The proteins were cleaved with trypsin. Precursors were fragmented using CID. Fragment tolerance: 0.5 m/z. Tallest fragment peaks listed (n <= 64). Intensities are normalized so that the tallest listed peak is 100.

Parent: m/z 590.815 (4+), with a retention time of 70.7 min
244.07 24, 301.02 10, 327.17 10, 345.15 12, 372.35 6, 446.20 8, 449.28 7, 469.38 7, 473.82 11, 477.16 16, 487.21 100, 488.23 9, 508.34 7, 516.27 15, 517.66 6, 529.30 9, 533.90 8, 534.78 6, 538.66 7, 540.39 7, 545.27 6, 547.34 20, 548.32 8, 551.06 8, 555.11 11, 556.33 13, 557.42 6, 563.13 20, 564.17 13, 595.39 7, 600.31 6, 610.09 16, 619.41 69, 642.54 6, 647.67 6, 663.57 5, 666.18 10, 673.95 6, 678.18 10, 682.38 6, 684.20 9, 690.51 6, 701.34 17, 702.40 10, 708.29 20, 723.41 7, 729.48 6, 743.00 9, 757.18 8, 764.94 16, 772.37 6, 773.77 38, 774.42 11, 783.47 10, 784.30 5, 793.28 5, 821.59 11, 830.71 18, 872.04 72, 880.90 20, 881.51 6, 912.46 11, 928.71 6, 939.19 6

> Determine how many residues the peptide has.
The peptide has 20 residues.

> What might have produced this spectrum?
HFGTILNYLRDDTITLPQSR
Certainty: 99%

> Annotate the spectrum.
y2-H2O or y4 2+ 244.07
b8 2+ 473.82
y4 487.21
y4 isotope 488.23
b5 556.33
b5 isotope 557.42
y5 600.31
b11 2+ 666.18
y6 701.34
y6 isotope 702.40
y12 2+ 708.29
b13-H2O 2+ 764.94
b13 2+ 773.77
b7 783.47
b7 isotope 784.30
b14-H2O 2+ 821.59
b14 2+ 830.71
b15-H2O 2+ 872.04
b15 2+ 880.90

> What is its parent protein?
BTB/POZ domain-containing adapter for CUL3-mediated RhoA degradation protein 2 (Tnfaip1, O70479, Mus musculus), residues 79 to 98.

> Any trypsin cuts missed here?
1; cleavage was missed after R10.

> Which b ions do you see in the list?
b5, b7, b8, b11, b13, b14 and b15.

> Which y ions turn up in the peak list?
y4, y5, y6 and y12.